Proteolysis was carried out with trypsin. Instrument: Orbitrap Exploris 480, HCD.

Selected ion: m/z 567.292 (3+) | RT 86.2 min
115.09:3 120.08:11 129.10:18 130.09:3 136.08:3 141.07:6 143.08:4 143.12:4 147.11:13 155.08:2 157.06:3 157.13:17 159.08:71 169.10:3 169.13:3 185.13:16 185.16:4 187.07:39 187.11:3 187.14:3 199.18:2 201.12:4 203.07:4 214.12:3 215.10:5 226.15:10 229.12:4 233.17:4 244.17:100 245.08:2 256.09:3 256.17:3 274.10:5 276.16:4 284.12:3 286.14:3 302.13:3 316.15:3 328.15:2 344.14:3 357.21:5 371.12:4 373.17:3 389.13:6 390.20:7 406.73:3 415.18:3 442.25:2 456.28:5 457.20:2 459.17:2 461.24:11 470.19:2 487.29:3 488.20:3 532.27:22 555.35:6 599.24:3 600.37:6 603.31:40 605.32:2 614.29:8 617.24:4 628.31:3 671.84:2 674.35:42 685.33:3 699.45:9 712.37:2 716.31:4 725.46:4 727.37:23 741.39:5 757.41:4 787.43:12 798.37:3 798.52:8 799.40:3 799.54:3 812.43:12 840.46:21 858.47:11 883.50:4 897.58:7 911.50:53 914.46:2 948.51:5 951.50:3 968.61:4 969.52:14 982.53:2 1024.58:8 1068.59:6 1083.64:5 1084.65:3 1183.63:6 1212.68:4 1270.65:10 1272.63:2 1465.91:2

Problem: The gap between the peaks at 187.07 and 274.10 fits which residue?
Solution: gap=87.03; residue=serine (S); residue mass=87.03

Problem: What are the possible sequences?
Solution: DASDVEDAVVVLKDPK
How sure: 0.90

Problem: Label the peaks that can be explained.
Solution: y1 = 147.11, y2 = 244.17, y4 = 487.29, y5 = 600.37, y6 = 699.45, y7 = 798.52, y8 = 897.58, y9 = 968.61, y10 = 1083.64, y11 = 1212.68, y14++ = 757.41, b2 = 187.07, b3 = 274.10, b4 = 389.13, b5 = 488.20, b6 = 617.24, y1-H2O = 129.10, y1-NH3 = 130.09, y2-H2O = 226.15, b3-H2O = 256.09, b4-H2O = 371.12, b5-H2O = 470.19, b6-H2O = 599.24, a2 = 159.08, int(SDV-H2O) = 284.12, int(DAV) = 286.14, int(SDV) = 302.13, int(DVE) = 344.14, int(LKD) = 357.21, int(ASDV) = 373.17, int(VEDA) = 415.18, int(DVED) = 459.17
Another precursor seems to contribute: VNREDLLALAAAANEK/3 at m/z 566.64, with b2 = 214.12, y2 = 276.16, y3 = 390.20, y4 = 461.24, y5 = 532.27, y6 = 603.31, b5 = 614.29, y7 = 674.35, b6 = 727.37, y8 = 787.43, y9 = 858.47, b8 = 911.50, b9 = 1024.58